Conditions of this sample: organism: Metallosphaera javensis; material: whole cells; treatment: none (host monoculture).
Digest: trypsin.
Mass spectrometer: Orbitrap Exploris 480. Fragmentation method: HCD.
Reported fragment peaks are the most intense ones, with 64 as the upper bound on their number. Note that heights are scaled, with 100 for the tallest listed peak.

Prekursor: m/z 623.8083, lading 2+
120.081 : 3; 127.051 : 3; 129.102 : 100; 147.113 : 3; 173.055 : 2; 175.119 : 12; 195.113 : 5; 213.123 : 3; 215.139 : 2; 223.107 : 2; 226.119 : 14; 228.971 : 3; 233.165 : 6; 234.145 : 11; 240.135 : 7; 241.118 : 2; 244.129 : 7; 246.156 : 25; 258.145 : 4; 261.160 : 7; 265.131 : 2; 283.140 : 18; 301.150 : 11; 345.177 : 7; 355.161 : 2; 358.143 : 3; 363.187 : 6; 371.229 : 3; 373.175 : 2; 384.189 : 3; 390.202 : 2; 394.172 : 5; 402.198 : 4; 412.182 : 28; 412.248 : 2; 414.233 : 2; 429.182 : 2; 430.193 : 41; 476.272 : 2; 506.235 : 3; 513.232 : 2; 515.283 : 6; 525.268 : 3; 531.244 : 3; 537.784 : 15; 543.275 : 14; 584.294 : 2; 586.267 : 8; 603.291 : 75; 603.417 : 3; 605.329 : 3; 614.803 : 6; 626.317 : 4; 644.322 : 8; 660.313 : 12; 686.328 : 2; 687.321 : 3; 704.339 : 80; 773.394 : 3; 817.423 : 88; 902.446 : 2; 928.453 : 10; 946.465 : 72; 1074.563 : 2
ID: GDKEITPMEAR, near certain, 99%
Modifications: none
Molecular formula: C51H87N15O19S
Monoisotopic mass: 1245.6023 Da
Explained intensity: 71%
Measured neutral mass: 1245.602 Da
Order not shown by the fragments: G1-D2, M8-E9
Fragment matches: 173.055 = b2, 175.119 = y1, 215.139 = int(IT), 240.135 = int(KE-H2O), 244.129 = int(DK), 246.156 = y2, 258.145 = int(KE), 283.140 = b3-H2O, 301.150 = b3, 358.143 = int(PME), 371.229 = int(KEI), 402.198 = a4, 412.182 = b4-H2O, 429.182 = int(PMEA), 430.193 = b4, 506.235 = y4, 515.283 = a5, 525.268 = b5-H2O, 537.784 = y9++, 543.275 = b5, 586.267 = y5-NH3, 603.291 = y5, 614.803 = precursor-H2O++, 626.317 = b6-H2O, 644.322 = b6, 686.328 = y6-H2O, 704.339 = y6, 817.423 = y7, 928.453 = y8-H2O, 946.465 = y8, 1074.563 = y9